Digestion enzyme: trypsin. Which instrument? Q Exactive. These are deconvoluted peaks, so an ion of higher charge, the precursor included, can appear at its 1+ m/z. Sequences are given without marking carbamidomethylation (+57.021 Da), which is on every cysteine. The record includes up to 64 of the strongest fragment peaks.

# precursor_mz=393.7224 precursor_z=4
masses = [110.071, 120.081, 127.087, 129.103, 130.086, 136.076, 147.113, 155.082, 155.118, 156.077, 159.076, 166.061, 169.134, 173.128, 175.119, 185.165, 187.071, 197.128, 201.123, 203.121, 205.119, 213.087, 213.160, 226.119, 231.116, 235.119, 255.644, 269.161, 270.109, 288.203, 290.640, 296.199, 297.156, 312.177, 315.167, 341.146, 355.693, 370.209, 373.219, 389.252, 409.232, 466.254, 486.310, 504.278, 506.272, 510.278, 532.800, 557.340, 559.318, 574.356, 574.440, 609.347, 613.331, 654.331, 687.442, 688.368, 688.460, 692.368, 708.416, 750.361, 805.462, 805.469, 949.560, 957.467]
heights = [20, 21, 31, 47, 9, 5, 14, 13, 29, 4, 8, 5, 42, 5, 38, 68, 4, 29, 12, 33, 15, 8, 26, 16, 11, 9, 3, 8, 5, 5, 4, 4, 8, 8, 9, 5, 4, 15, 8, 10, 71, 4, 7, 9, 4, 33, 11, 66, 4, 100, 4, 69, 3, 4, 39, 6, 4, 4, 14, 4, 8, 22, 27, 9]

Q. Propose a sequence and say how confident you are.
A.
1) GPDAANKLPVVTPHR (99%)

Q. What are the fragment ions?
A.
  175.119 y1+
  312.177 y2+
  409.232 y3+
  205.119 y3++
  510.278 y4+
  255.644 y4++
  609.347 y5+
  708.416 y6+
  805.469 y7+
  269.161 y7+++
  155.082 b2+
  270.109 b3+
  341.146 b4+
  127.087 a2+
  296.199 int PVV
  110.071 imm. H

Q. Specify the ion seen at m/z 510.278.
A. The annotation at m/z 510.278 is y4+, which stands for the last 4 residues (TPHR), charge 1+.

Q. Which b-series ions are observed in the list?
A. b2, b3 and b4.

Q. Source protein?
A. 26S proteasome regulatory subunit 4 (NEMVEDRAFT_v1g176351, A7T284), residues 43 to 57.